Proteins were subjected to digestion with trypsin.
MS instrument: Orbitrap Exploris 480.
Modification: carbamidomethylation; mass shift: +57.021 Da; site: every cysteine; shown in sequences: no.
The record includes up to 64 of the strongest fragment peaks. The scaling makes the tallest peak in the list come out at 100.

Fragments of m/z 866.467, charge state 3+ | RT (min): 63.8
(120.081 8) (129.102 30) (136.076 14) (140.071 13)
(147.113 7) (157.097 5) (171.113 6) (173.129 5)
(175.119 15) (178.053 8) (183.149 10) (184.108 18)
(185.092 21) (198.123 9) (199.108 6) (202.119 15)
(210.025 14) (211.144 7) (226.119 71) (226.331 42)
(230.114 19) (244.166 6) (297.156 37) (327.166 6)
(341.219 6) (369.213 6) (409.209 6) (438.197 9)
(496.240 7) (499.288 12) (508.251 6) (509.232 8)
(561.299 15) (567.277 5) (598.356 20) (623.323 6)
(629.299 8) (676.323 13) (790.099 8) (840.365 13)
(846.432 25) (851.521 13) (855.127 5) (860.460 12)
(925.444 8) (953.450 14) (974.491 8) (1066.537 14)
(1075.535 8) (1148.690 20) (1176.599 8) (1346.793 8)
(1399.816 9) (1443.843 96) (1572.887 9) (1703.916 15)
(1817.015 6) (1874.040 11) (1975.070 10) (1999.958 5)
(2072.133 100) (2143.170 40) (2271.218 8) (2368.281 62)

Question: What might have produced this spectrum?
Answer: QTPQAPTGLMEPPTPVTPVVQRPR
Confidence: 99%
Next best: none

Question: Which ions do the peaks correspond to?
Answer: [(171.113, "int. GL"), (175.119, "y1"), (198.123, "int. PQ-CO"), (199.108, "int. TP"), (202.119, "a2"), (226.119, "int. PQ"), (230.114, "b2"), (297.156, "int. PQA"), (327.166, "b3"), (369.213, "int. PTGL"), (438.197, "b4-NH3"), (508.251, "b5-H2O"), (509.232, "b5-NH3"), (629.299, "int. PTGLME"), (790.099, "y22^3+"), (851.521, "y7"), (860.460, "precursor-H2O^3+"), (1148.690, "y10"), (1346.793, "y12"), (1443.843, "y13"), (1572.887, "y14"), (1703.916, "y15"), (1817.015, "y16"), (1874.040, "y17"), (1975.070, "y18"), (2072.133, "y19"), (2143.170, "y20"), (2271.218, "y21"), (2368.281, "y22")]